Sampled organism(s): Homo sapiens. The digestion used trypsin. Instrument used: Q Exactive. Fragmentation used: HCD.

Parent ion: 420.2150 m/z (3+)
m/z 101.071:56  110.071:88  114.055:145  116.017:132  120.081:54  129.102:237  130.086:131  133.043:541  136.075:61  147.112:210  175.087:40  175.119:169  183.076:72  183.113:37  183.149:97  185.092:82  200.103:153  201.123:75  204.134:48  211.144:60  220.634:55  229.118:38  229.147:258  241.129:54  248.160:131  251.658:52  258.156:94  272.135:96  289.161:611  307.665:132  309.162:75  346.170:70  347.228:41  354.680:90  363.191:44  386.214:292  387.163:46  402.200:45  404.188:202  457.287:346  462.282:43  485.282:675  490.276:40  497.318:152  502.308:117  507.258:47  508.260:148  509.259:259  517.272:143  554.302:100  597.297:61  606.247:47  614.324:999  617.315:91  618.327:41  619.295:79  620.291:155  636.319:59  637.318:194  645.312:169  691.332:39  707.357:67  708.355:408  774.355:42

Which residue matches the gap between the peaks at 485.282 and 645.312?
The spacing of 160.030 matches cysteine (C) with carbamidomethylation, whose residue mass is 160.031.

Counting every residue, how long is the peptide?
10 residues in total.

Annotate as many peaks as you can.
y1 +R = 175.12, y2 +N = 289.16, y3 +D = 404.19, y4 +L = 517.27, y5 +P = 614.32, y5++ = 307.67, y6 +C(cam) = 774.36, b2 +TR = 258.16, b3 +Q = 386.21, b4 +V = 485.28, b5 +C(cam) = 645.31, y2-NH3 = 272.14, y3-NH3 = 387.16, y5-NH3 = 597.30, b2-NH3 = 241.13, a4 = 457.29, a5 = 617.32, internal PL-CO = 183.15, internal LD-CO = 201.12, internal PL = 211.14, internal LD = 229.12, imm. Q = 101.07, imm. C(cam) = 133.04

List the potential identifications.
* TRQVC(cam)PLDNR | high